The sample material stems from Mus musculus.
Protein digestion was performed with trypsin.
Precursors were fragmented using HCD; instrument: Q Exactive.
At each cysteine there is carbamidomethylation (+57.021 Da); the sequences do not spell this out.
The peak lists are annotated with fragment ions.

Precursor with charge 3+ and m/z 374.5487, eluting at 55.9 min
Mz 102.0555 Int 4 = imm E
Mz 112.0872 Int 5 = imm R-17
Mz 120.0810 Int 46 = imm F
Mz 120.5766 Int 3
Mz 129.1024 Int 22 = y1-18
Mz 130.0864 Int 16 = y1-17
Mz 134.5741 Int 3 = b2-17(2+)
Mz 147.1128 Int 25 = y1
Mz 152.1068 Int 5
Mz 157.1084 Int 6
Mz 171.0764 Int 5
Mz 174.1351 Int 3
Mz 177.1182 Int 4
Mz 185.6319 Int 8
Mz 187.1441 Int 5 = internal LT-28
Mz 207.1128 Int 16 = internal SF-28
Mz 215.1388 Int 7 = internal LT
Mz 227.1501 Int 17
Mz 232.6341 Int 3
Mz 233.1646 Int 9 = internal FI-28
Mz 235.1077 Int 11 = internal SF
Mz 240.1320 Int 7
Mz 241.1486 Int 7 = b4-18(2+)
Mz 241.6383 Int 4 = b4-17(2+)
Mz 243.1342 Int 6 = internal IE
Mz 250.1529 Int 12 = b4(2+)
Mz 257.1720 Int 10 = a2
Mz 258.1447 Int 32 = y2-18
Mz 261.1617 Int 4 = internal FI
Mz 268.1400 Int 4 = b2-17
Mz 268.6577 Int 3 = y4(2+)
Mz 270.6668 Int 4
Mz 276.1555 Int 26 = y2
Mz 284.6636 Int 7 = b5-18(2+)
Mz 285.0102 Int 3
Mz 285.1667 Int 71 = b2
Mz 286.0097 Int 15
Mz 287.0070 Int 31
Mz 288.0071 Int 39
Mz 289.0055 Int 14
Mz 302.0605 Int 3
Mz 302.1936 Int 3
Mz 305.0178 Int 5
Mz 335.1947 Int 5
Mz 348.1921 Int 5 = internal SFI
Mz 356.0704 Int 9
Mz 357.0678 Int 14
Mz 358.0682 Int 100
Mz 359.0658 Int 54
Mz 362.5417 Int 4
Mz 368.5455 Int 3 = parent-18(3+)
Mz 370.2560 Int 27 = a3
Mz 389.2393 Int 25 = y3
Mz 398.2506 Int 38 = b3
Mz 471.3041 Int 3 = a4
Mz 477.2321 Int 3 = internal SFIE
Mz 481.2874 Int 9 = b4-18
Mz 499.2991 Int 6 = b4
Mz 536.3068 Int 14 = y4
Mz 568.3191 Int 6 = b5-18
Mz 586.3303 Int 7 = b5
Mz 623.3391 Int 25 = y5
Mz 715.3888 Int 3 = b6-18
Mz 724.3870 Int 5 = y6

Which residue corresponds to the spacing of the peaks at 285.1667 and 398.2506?
The two peaks differ by 113.0839; this matches leucine or isoleucine (L/I), residue mass 113.0841.

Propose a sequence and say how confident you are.
#1 RQLTSFIEK, near certain, 99%

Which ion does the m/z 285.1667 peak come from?
m/z 285.1667 is due to b2, that is, the first 2 residues (RQ), charge 1+.

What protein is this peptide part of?
Vitamin D-binding protein (Gc, P21614), residues 394 to 402.